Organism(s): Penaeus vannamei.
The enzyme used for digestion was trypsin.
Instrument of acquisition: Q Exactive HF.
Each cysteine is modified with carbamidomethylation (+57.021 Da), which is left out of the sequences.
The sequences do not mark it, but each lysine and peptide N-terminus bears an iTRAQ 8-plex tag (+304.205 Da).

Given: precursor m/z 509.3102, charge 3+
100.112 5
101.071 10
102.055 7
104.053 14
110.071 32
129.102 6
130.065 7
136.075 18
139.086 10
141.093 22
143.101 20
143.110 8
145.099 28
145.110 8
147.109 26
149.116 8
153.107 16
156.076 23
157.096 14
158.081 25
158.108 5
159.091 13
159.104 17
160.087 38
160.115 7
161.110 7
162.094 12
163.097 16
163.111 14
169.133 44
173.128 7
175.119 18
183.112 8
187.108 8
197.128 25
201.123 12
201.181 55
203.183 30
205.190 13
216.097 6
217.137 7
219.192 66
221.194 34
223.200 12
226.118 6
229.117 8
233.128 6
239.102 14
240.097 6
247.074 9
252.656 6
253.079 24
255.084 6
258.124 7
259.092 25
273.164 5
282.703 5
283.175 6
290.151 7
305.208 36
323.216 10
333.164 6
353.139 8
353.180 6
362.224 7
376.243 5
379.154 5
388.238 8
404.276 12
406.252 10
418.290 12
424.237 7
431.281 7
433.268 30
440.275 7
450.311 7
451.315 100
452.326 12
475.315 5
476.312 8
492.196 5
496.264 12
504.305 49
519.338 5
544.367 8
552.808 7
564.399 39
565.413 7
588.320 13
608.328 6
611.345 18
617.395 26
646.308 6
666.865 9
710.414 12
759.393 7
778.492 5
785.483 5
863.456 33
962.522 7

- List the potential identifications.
  QAIMDVIK (confidence 99%)

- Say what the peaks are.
  imm. Q at 101.071 | imm. M at 104.053 | y2(2+) at 282.703 | intact tag at 305.208 | b1 at 433.268 | y1 at 451.315 | a2 at 476.312 | b2 at 504.305 | y2 at 564.399 | y4 at 778.492 | b5 at 863.456 | b6 at 962.522

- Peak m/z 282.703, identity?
  At m/z 282.703: y2(2+), corresponding to the last 2 residues (IK), charge 2+.

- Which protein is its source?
  Putative bystin isoform X1 (C7M84_012965, A0A423SXQ2), residues 414 to 421.